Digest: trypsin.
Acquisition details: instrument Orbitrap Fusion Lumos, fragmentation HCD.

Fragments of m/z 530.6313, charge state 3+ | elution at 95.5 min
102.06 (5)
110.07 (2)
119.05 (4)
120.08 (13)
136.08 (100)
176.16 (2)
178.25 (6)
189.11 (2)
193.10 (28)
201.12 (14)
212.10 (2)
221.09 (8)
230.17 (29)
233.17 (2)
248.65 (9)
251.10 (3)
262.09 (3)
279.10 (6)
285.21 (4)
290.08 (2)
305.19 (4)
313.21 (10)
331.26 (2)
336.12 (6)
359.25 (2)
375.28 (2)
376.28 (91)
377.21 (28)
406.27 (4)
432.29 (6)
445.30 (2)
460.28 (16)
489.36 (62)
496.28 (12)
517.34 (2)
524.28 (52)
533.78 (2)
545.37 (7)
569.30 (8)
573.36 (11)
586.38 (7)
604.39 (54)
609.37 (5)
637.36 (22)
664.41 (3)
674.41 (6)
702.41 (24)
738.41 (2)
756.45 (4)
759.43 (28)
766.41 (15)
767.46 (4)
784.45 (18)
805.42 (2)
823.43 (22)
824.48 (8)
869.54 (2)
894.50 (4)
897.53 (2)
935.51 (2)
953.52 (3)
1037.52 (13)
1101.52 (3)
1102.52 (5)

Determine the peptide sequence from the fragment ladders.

Precursor: m/z 530.6313; charge: 3+; neutral mass: 1588.872 Da.

Beginning at water plus a proton (19.018), read the y ions from the C-terminus:
y1 376.28: +357.26 = K(+229.16)
y2 489.36: +113.08 = L/I
y3 604.39: +115.03 = D
y4 767.46: +163.07 = Y
y5 824.48: +57.02 = G
y6 953.52: +129.04 = E
From the last y ion to the intact peptide (MH+): 636.36 = residues not identified by this step

Here is the b series, read from the N-terminus and starting from a proton (1.007):
b1 377.21: +376.20 = M(+15.99) with the terminal +229.16
b2 524.28: +147.07 = F
b3 637.36: +113.08 = L/I
b4 766.41: +129.05 = E
b5 823.43: +57.02 = G
b7 1101.52: +278.09 = perhaps D + Y, or F + M, or M + M(+15.99) (order unknown)
MH+ less water exceeds the last b ion by 470.35, corresponding to perhaps K(+229.16) + L/I (order unknown)

This spectrum was matched to (tmt)-M(ox)FLEGYDLK(tmt), which has a computed mass of 1588.858 Da. Caveat: nothing in these steps tells L from I.

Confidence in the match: 0.99
Peak assignments: 376.28 y1, 489.36 y2, 604.39 y3, 767.46 y4, 824.48 y5, 953.52 y6, 377.21 b1, 524.28 b2, 637.36 b3, 766.41 b4, 823.43 b5, 1101.52 b7, 359.25 y1-17, 586.38 y3-18, 935.51 y6-18, 460.28 b2-64, 573.36 b3-64, 702.41 b4-64, 759.43 b5-64, 805.42 b5-18, 1037.52 b7-64, 496.28 a2, 609.37 a3, 738.41 a4, 193.10 internal GY-28, 221.09 internal GY, 251.10 internal YD-28, 279.10 internal YD, 336.12 internal GYD, 102.06 Imm-E, 120.08 Imm-F, 136.08 Imm-Y, 230.17 whole tag